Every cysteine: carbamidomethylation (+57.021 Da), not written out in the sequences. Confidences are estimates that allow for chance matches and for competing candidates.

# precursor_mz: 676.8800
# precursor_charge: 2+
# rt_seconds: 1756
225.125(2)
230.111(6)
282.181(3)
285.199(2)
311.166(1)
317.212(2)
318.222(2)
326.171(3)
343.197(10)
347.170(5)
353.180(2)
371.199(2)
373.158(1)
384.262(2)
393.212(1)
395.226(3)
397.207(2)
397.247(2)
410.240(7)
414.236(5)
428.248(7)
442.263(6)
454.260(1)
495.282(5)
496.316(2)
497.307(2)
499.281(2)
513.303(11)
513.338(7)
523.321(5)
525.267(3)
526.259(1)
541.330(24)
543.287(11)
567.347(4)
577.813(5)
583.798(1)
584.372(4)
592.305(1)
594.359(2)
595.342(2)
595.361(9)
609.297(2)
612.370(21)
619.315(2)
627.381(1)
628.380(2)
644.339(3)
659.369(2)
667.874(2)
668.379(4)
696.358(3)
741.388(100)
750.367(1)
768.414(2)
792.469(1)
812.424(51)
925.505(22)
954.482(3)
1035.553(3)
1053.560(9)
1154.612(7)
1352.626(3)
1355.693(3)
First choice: VVTQLAPTPVGN(deam)R [probable]
Mods: deamidation on N12; Chemical formula: C59H101N17O19; Calculated monoisotopic mass: 1351.7460 Da; Intensity explained: 79%; Backbone bonds with an ion: 8 of 12; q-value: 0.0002; Protein: TonB-dependent receptor (CCNA_02910, A0A0H3CBS1); Protein positions: 340-352; Protein's organism: Caulobacter vibrioides; Measured neutral mass: 1351.745 Da
Assigned peaks: 230.111 -> int(TQ), 282.181 -> b3-H2O, 343.197 -> int(TQL), 347.170 -> y3, 371.199 -> y7++, 395.226 -> int(PTPV), 410.240 -> b4-H2O, 414.236 -> int(TQLA), 428.248 -> b4, 442.263 -> int(VTQL), 454.260 -> y9-H2O++, 513.338 -> a5, 523.321 -> b5-H2O, 526.259 -> y5-NH3, 541.330 -> b5, 543.287 -> y5, 577.813 -> y11++, 584.372 -> a6, 594.359 -> b6-H2O, 595.342 -> b6-NH3, 612.370 -> b6, 644.339 -> y6, 667.874 -> prec-H2O++, 741.388 -> y7, 792.469 -> b8-H2O, 812.424 -> y8, 925.505 -> y9, 1035.553 -> y10-H2O, 1053.560 -> y10, 1154.612 -> y11

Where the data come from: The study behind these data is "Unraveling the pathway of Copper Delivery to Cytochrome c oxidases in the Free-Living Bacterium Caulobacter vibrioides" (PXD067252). Material from Caulobacter vibrioides NA1000 was analysed. Conditions of this sample: strain: NA1000; material: whole cells. Cleaved with trypsin. Mass spectrometer used: timsTOF Pro.